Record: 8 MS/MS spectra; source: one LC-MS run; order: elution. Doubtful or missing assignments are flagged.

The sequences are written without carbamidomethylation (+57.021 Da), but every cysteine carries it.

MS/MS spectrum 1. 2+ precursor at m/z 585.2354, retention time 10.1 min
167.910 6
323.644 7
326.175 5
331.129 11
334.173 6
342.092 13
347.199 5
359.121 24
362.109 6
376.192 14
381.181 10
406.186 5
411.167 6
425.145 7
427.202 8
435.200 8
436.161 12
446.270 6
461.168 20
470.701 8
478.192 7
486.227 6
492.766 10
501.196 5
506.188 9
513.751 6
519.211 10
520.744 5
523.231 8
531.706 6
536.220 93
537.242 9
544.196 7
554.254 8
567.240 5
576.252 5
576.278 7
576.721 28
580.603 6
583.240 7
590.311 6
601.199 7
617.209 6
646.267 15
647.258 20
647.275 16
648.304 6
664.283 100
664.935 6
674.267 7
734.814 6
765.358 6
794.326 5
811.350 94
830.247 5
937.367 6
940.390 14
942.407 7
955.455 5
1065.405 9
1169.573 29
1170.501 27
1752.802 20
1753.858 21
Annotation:
y3	376.192
y4	536.220
y5	664.283
y6	811.350
y6++	406.186
b4	359.121
b5	506.188
y5-H2O	646.267
y5-NH3	647.258
y5-H2O++	323.644
y6-NH3	794.326
y9-NH3++	519.211
b6-NH3	617.209
a4	331.129
precursor-NH3++	576.721
Likeliest peptide: DEGGFQCNDK
Confidence: 0.35
Also possible: anything else (0.65)

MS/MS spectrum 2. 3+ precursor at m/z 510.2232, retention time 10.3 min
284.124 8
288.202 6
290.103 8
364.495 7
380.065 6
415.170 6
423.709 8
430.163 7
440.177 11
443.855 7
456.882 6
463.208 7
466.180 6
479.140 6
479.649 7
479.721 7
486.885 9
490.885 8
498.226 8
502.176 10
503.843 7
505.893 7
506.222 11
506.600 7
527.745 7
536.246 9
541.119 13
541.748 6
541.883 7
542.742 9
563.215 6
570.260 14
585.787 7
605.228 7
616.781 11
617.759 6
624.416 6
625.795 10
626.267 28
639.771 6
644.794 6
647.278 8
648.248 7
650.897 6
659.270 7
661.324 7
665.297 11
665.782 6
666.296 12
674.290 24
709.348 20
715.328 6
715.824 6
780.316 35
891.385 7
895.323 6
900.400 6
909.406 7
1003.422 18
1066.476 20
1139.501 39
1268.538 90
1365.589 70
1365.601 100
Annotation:
y4	536.246
y5	665.297
y6	780.316
y8++	498.226
y9++	541.748
y10	1139.501
y10++	570.260
y11	1268.538
y12	1365.589
y5-H2O	647.278
y7-NH3	891.385
y11-NH3++	626.267
y12-H2O++	674.290
PEG internal	284.124
Likeliest peptide: YPEGSSKDEETMR
Confidence: 0.99
Calculated mass: 1527.6511 Da; Precursor mass error: -2.2 ppm; Intensity explained: 42%; Cleavages seen: 8 of 12; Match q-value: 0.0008

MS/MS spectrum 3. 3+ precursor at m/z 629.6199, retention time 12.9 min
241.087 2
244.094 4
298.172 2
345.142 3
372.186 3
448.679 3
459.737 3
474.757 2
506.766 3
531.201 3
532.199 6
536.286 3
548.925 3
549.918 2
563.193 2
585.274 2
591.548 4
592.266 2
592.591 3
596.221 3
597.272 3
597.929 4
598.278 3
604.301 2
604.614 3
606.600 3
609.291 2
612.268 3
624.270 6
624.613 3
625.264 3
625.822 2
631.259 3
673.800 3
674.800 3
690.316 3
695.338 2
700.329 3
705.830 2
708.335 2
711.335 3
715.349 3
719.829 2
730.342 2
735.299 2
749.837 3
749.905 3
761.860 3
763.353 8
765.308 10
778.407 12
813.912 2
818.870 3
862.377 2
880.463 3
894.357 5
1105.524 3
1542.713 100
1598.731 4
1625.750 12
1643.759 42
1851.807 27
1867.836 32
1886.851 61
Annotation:
y4	531.201
y6	765.308
y7	894.357
y11++	673.800
y13	1542.713
y14	1643.759
b2	244.094
b3	345.142
y13-NH3++	763.353
y14-H2O	1625.750
b10-NH3	1105.524
b14-NH3++	818.870
b15-NH3++	862.377
precursor	1886.851
PVTHT internal	536.286
Likeliest peptide: DQTPVTHTLEPHHCSQ
Confidence: 0.90
Calculated mass: 1885.8377 Da; Precursor mass error: +0.1 ppm; Intensity explained: 57%; Cleavages seen: 6 of 15; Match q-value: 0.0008

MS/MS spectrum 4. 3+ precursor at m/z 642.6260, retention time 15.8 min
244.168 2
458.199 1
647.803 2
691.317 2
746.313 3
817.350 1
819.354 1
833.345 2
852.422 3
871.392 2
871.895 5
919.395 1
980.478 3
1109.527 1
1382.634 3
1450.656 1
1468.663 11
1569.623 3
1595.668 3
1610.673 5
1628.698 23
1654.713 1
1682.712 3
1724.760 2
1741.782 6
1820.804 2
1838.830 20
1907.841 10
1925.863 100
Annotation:
y2	244.168
y7	852.422
y8	980.478
y9	1109.527
y11++	647.803
y12++	691.317
y13	1468.663
y14	1628.698
y15	1741.782
y15++	871.392
y16	1838.830
b7	746.313
b8	817.350
b14	1569.623
b15	1682.712
y13-H2O	1450.656
y14-H2O	1610.673
y15-NH3	1724.760
b15-NH3++	833.345
a15	1654.713
precursor	1925.863
Likeliest peptide: SPICSSNAEQDDHQLPK
Confidence: 0.99
Calculated mass: 1924.8585 Da; Precursor mass error: -1.2 ppm; Intensity explained: 88%; Cleavages seen: 12 of 16; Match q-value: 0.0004

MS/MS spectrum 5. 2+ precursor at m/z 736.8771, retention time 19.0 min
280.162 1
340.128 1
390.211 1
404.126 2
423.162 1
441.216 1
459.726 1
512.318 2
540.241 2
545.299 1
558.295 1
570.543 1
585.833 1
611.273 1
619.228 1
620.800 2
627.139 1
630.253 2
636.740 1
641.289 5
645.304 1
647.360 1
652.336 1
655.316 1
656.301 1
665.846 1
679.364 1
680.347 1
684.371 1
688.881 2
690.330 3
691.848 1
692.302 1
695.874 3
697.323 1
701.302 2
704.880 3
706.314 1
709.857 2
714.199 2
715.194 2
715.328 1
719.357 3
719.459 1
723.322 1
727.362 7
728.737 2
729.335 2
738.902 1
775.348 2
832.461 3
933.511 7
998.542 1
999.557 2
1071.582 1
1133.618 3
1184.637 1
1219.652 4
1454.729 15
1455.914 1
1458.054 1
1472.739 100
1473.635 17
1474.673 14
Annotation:
y7	832.461
y8	933.511
y10	1133.618
y12++	679.364
b3	340.128
b5	540.241
b6	641.289
y12-CH4SO++	647.360
b4-H2O	423.162
b12-NH3++	655.316
precursor-CH4SO++	704.880
precursor	1472.739
Likeliest peptide: DHSTVTPM[Oxidation]LTVQK
Confidence: 0.90
Calculated mass: 1471.7341 Da; Precursor mass error: +3.8 ppm; Intensity explained: 51%; Cleavages seen: 4 of 12; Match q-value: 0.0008

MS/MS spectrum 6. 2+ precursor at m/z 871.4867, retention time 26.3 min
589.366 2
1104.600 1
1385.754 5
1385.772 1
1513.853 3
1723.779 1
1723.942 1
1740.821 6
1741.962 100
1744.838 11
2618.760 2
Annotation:
y5	589.366
y10	1104.600
y13	1385.754
y14	1513.853
precursor	1741.962
Likeliest peptide: VEKPLACGQAVSITIR
Confidence: 0.90
Calculated mass: 1740.9556 Da; Precursor mass error: +1.8 ppm; Intensity explained: 83%; Cleavages seen: 4 of 15; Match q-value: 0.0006

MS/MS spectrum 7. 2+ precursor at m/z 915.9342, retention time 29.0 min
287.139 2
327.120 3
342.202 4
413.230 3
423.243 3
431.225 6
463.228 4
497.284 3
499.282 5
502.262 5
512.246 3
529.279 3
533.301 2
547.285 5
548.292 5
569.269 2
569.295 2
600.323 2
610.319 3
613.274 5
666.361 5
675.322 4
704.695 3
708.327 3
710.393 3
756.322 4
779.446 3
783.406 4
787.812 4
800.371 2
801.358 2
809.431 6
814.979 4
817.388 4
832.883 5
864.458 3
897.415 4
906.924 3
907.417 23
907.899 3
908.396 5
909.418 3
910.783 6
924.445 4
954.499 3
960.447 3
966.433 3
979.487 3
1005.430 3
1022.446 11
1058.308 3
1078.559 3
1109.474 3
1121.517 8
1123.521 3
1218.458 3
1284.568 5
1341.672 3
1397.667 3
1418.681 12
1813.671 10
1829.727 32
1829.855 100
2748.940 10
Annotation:
y8	907.417
y9	1022.446
y10	1121.517
y11	1284.568
y12	1397.667
b3	287.139
b5	547.285
b7	809.431
b8	924.445
y9-NH3	1005.430
b5-H2O	529.279
precursor-H2O++	906.924
Likeliest peptide: AQSFIYVDPATM[Oxidation]EQSK
Confidence: 0.90
Calculated mass: 1829.8506 Da; Precursor mass error: +1.8 ppm; Intensity explained: 19%; Cleavages seen: 6 of 15; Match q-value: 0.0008

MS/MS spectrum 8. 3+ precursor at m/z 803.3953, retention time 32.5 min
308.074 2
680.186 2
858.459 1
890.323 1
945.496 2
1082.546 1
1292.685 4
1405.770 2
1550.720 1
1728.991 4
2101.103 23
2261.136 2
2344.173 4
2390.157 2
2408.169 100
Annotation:
y8	858.459
y9	945.496
y10	1082.546
y12	1292.685
y13	1405.770
y16	1728.991
y19	2101.103
y20	2261.136
b2	308.074
b5	680.186
b7	890.323
b13	1550.720
precursor	2408.169
Likeliest peptide: M[Oxidation]CPDCPILLPLHSPEGLESVK
Confidence: 0.90
Calculated mass: 2407.1586 Da; Precursor mass error: +2.3 ppm; Intensity explained: 96%; Cleavages seen: 9 of 20; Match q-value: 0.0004

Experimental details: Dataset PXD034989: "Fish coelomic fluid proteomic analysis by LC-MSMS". The digesting enzyme was trypsin. Instrument for these spectra: timsTOF Pro.